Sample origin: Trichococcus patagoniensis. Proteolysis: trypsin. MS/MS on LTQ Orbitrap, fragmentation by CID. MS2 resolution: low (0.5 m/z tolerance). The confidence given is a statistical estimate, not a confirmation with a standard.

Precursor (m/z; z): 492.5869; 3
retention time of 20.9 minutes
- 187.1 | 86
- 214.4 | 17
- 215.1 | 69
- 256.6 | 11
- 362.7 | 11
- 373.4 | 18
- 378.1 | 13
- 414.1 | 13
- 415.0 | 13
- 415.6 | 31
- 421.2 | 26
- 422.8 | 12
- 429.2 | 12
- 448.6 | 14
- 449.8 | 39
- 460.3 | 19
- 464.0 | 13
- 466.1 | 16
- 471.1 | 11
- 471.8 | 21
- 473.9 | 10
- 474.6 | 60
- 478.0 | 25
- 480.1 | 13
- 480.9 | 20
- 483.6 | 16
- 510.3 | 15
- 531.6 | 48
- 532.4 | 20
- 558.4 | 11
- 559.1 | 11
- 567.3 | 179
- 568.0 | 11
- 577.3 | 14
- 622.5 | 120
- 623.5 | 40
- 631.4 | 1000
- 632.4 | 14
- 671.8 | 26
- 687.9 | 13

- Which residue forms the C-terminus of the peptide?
  Lysine, i.e. K.

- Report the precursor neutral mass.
  The value is 1474.739 Da, the product of (m/z − 1.00728) and 3.

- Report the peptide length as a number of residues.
  13 residues.

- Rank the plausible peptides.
  TLQAYMMAHPGKK (99%)

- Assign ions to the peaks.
  531.6 = y9^2; 567.3 = y10^2; 631.4 = y11^2; 215.1 = b2; 622.5 = y11-H2O^2; 187.1 = a2

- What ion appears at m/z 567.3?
  Peak at m/z 567.3, assigned y10^2: the last 10 residues (AYMMAHPGKK), charge 2+.